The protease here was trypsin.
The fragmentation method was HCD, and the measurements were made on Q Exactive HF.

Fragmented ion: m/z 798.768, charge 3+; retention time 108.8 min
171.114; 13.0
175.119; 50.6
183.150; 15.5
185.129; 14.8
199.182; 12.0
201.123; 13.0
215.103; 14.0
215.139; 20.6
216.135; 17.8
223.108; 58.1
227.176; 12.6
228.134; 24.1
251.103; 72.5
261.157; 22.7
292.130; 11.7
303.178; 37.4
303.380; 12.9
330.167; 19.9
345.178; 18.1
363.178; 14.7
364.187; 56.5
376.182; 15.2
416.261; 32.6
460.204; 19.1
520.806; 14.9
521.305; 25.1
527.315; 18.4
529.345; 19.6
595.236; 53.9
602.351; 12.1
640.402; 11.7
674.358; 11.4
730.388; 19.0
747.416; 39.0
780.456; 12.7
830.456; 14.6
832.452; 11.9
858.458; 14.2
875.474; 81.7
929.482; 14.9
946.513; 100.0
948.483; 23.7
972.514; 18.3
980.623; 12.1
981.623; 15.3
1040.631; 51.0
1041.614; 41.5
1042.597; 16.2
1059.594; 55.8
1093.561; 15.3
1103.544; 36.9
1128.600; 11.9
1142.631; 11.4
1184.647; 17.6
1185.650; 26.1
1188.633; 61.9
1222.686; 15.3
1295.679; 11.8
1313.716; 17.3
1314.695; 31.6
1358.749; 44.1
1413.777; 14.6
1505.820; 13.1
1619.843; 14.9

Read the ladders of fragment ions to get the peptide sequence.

The precursor at m/z 798.768 with charge 3+ has a neutral mass of 2393.282 Da.

y ladder (C-terminus first), start = water + proton (19.018):
y1 175.119: +156.101 = R
y2 303.178: +128.059 = Q
y3 416.261: +113.083 = L/I
y4 529.345: +113.084 = L/I
y ion 747.416: +218.071 = a gap that fits A + M(+15.99), or M + S (order open)
y ion 875.474: +128.058 = Q
y ion 946.513: +71.039 = A
y ion 1059.594: +113.081 = L/I
y ion 1188.633: +129.039 = E
y ion 1358.749: +170.116 = a gap that fits A + V, or G + L/I (order open)
y ion 1505.820: +147.071 = F
y ion 1619.843: +114.023 = perhaps N, or G + G
Between the last y ion and the whole peptide (MH+): 774.45 = a gap, left open

The b series is read from the N-terminus and starts from a proton (1.007):
b2 251.103: +250.096 = a gap that fits S + Y (order open)
b3 364.187: +113.084 = L/I
b ion 832.452: +468.265 = a gap, left open
b ion 1093.561: +261.109 = a gap that fits F + N (order open)

From b 364.187, y 1619.843 and the neutral mass: 411.27 = a gap, left open
From b 832.452, y 1619.843 and the neutral mass: 57.00 = G
From b 832.452, y 1505.820 and the neutral mass: 57.02 = G
From b 1093.561, y 1358.749 and the neutral mass: 57.01 = G
From b 1093.561, y 1188.633 and the neutral mass: 113.10 = L/I

Combined: {250.096}L{411.27}GGFGLELAQ{218.071}LLQR. These steps give only the mass of each gap. L stands for leucine or isoleucine, which have the same mass.

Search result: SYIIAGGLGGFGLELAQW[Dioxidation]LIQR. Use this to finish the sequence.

SY accounts for the 250.096 gap (calc. 250.095).
IAGGL accounts for the 411.27 gap (calc. 411.248).
W[Dioxidation] accounts for the 218.071 gap (calc. 218.069).
Peptide mass: 2393.274 Da (calculated).

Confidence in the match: fairly high, 90%
What each peak is: y1 = 175.119, y2 = 303.178, y3 = 416.261, y4 = 529.345, y5 = 747.416, y6 = 875.474, y7 = 946.513, y8 = 1059.594, y9 = 1188.633, y11 = 1358.749, y12 = 1505.820, y14 = 1619.843, b2 = 251.103, b3 = 364.187, b9 = 832.452, b12 = 1093.561, y5-NH3 = 730.388, y7-NH3 = 929.482, a2 = 223.108, int. GL = 171.114, int. IA = 185.129, int. II-CO = 199.182, int. II = 227.176, int. GGL = 228.134